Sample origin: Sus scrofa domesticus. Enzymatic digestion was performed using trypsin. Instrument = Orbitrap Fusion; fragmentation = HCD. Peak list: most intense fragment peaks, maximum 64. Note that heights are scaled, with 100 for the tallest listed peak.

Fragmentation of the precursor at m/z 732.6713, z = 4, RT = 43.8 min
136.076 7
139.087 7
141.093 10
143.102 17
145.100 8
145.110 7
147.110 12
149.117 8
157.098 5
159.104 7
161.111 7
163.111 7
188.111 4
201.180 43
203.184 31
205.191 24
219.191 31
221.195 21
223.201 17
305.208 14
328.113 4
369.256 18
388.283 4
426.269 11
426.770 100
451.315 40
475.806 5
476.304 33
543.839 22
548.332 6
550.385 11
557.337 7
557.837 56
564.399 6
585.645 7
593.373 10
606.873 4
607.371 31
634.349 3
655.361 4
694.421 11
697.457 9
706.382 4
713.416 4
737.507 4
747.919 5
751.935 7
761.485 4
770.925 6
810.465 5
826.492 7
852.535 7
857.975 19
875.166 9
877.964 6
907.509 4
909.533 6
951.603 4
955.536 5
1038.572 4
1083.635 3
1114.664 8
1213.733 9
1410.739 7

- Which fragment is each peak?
  451.315 [y1]; 550.385 [y2]; 697.457 [y3]; 826.492 [y4]; 955.536 [y5]; 694.421 [y6++]; 751.935 [y7++]; 857.975 [y9++]; 907.509 [y10++]; 1038.572 [y12++]; 737.507 [b1]; 369.256 [b1++]; 852.535 [b2]; 426.770 [b2++]; 951.603 [b3]; 476.304 [b3++]; 1114.664 [b4]; 557.837 [b4++]; 1213.733 [b5]; 607.371 [b5++]; 713.416 [b7++]; 770.925 [b8++]; 328.113 [internal PDD]; 548.332 [internal DK(+304.21)]; 136.076 [Y immonium]

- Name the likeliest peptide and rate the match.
  (+304.21)-K(+304.21)DVYVPDDK(+304.21)EEFVK(+304.21)
Assignment confidence: 99%

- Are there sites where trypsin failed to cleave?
  Yes: after K1 and K9 (2 in all).